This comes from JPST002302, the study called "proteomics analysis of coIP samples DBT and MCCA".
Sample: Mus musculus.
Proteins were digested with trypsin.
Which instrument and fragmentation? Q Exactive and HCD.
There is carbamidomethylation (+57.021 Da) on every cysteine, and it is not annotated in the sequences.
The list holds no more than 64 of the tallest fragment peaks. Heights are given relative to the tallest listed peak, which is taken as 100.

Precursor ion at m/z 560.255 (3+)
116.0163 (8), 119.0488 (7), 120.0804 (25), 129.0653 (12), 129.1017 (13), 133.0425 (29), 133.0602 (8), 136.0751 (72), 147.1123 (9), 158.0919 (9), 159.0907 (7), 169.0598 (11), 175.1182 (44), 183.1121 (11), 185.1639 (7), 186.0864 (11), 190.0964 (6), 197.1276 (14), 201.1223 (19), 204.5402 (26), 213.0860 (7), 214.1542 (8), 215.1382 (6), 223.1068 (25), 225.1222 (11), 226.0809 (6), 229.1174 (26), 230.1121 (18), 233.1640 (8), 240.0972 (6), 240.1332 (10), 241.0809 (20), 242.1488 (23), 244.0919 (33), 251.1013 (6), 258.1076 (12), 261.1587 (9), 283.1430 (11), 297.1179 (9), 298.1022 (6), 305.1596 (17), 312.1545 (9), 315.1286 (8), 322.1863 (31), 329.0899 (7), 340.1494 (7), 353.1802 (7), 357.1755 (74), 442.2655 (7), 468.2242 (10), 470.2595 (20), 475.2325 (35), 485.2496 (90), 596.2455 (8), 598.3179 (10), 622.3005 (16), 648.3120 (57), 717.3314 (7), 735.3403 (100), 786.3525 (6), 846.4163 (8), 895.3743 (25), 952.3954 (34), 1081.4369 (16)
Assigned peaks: no assignments
Top hit: unassigned
Neutral mass: 1677.743 Da